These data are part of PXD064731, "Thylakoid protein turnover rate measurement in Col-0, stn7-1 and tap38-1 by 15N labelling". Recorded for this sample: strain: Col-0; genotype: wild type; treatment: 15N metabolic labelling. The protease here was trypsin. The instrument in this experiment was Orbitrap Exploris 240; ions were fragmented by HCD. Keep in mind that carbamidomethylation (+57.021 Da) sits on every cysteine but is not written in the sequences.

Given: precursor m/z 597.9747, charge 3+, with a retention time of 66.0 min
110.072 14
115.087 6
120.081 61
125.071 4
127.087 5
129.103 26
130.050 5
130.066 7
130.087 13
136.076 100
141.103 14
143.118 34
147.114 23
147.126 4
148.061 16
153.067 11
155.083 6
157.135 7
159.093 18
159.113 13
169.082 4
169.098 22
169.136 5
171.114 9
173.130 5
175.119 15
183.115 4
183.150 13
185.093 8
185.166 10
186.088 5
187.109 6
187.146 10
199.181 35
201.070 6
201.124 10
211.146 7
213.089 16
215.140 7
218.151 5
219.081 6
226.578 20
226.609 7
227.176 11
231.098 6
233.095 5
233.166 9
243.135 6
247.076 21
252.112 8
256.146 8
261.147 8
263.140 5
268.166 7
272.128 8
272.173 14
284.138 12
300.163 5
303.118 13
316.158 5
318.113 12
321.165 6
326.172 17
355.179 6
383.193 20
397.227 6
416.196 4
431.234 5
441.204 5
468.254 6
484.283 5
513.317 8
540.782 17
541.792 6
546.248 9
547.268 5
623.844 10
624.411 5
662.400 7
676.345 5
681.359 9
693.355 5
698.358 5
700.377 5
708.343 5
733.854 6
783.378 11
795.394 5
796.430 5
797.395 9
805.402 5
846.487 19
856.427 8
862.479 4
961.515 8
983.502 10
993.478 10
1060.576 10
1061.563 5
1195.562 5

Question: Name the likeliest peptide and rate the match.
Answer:
* MDAIDSVVDPLRDFAK: 99%

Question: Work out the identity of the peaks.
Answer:
y1 147.114
y2 218.151
y3^2+ 183.115
y7 846.487
y8 961.515
y9 1060.576
y11^2+ 623.844
y12^2+ 681.359
b2 247.076
b3 318.113
y1-18 129.103
y1-17 130.087
y2-17 201.124
a2 219.081
immonium F 120.081

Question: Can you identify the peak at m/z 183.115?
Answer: Identity of m/z 183.115: y3^2+ - the last 3 residues (FAK), charge 2+.